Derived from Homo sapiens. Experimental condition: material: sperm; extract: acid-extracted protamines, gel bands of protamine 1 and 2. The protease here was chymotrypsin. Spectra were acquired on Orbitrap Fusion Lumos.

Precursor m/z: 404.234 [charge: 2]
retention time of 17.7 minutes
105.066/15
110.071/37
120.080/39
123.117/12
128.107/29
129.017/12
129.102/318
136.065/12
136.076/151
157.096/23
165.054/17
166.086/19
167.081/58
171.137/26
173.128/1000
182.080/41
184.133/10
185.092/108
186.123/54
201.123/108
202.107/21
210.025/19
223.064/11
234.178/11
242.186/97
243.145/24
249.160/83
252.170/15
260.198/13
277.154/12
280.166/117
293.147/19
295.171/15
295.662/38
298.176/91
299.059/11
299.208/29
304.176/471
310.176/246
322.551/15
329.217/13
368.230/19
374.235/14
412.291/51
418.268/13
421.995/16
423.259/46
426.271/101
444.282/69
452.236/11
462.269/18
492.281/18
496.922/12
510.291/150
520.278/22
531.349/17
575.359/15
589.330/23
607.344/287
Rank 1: SIPSIKY - 99%
Elemental formula: C38H62N8O11 | Protein: Phosphoglycerate kinase 2 (PGK2, P07205) | Protein positions: 43-49 | Organism: Homo sapiens | Measured neutral mass: 806.453 Da | Order not fixed by the main ion series: S1-I2
Matched peaks: 136.08 is immonium Y, 157.10 is int. PS-28, 167.08 is int. PS-18, 173.13 is a2, 182.08 is y1, 185.09 is int. PS, 201.12 is b2, 242.19 is int. IK, 280.17 is b3-18, 293.15 is y2-17, 295.17 is y5-18(2+), 295.66 is y5-17(2+), 298.18 is b3, 304.18 is y5(2+), 310.18 is y2, 329.22 is int. SIK, 423.26 is y3, 426.27 is int. PSIK, 492.28 is y4-18, 510.29 is y4, 589.33 is y5-18, 607.34 is y5